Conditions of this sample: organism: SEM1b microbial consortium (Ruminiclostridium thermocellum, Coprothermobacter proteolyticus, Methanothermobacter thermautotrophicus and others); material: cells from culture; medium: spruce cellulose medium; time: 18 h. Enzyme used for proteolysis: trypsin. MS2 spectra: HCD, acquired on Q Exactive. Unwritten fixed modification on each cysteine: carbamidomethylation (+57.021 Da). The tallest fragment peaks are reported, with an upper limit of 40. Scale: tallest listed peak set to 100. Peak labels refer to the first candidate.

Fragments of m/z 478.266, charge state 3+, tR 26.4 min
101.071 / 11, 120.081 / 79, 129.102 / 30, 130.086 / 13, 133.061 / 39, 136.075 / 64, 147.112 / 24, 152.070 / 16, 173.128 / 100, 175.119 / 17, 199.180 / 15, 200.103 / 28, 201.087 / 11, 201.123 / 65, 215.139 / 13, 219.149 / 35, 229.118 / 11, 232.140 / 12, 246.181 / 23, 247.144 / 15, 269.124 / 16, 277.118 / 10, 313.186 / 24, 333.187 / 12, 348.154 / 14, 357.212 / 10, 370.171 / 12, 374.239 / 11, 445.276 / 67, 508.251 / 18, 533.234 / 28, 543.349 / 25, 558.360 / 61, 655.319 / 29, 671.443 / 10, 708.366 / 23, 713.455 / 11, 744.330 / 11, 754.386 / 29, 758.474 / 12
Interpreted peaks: 147.112: y1+, 246.181: y2+, 374.239: y3+, 445.276: y4+, 558.360: y5+, 671.443: y6+, 758.474: y7+, 370.171: b4+, 533.234: b5+, 129.102: y1-H2O+, 130.086: y1-NH3+, 357.212: y3-NH3+, 744.330: b8-H2O+, 269.124: internal PGN, 313.186: internal IAQ, 101.071: imm(Q), 136.075: imm(Y)
Top candidate: TPGNYAASLIAQVK [confident, 99%]
Calculated monoisotopic mass: 1431.7722 Da
Matched intensity: 41%
Protein: Branched-chain-amino-acid aminotransferase (Cthe_0856, A3DDR1)
Residues: 197-210
Taxon: Acetivibrio thermocellus
Precursor neutral mass: 1431.776 Da
Order not shown by the fragments: T1-N4